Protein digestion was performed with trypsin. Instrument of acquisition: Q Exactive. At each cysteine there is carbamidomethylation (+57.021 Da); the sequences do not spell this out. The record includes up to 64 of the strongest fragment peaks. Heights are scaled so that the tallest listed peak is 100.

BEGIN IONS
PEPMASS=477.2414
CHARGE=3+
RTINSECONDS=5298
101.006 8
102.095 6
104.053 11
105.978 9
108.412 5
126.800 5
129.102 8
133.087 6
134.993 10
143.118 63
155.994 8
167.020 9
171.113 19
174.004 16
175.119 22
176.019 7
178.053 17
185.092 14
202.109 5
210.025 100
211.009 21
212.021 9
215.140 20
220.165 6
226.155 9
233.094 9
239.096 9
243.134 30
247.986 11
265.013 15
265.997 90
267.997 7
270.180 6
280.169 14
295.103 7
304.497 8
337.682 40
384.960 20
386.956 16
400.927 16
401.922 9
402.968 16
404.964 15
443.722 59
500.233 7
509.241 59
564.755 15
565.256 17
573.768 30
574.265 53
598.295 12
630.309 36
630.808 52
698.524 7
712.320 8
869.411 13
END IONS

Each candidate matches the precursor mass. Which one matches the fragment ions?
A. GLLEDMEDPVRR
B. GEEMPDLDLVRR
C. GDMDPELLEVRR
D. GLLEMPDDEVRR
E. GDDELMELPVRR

Choose D, GLLEMPDDEVRR. How many b and y ions does each candidate match? 5 for A, 1 for B, 2 for C, 8 for D and 1 for E.

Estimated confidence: 0.99
Ions assigned: 104.053 is Imm-M, 143.118 is a2, 171.113 is b2, 175.119 is y1, 280.169 is y4^2, 337.682 is y5^2, 443.722 is y7^2, 500.233 is y8-18^2, 509.241 is y8^2, 564.755 is y9-18^2, 565.256 is y9-17^2, 573.768 is y9^2, 630.309 is y10^2, 630.808 is y10^2 isotope, 869.411 is y7-17